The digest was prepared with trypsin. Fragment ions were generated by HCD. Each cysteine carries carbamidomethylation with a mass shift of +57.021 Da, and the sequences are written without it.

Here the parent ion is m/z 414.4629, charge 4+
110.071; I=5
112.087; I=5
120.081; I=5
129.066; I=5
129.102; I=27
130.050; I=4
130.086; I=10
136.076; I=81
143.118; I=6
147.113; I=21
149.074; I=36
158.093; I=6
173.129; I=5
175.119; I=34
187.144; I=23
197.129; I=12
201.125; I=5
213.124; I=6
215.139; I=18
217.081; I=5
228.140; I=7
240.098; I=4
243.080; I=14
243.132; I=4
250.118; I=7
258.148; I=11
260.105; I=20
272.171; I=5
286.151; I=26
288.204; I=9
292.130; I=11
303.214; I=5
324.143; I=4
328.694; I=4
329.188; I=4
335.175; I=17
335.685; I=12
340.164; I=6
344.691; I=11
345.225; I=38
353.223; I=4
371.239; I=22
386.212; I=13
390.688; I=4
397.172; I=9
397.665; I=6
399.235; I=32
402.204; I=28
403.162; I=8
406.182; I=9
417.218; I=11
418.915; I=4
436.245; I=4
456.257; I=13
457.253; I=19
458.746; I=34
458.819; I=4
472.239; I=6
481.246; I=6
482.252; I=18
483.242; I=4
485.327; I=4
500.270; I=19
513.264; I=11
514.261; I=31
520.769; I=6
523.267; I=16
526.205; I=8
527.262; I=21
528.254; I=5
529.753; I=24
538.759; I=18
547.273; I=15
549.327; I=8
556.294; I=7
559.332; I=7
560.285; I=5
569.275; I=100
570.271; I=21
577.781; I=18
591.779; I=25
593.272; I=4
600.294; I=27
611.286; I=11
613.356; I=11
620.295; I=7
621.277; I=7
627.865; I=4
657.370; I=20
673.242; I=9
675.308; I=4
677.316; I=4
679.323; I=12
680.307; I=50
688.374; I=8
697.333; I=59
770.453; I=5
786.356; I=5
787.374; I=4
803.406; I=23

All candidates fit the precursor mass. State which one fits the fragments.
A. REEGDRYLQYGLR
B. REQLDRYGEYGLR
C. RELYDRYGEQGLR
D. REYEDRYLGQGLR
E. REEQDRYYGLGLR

RELYDRYGEQGLR, labeled C. Number of matched b and y ions: 4 for A, 5 for B, 10 for C, 5 for D and 4 for E.

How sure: 99%
Peak identities: 112.09: immonium R-NH3 | 136.08: immonium Y | 158.09: y1-NH3 | 175.12: y1 | 286.15: b2 | 288.20: y2 | 345.23: y3 | 371.24: a3 | 399.24: b3 | 417.22: b6(2+) | 456.26: y4-NH3 | 481.25: y8-NH3(2+) | 527.26: b8(2+) | 538.76: y9-NH3(2+) | 547.27: y9(2+) | 591.78: b9(2+) | 620.30: y10-NH3(2+) | 675.31: b11-H2O(2+) | 677.32: b5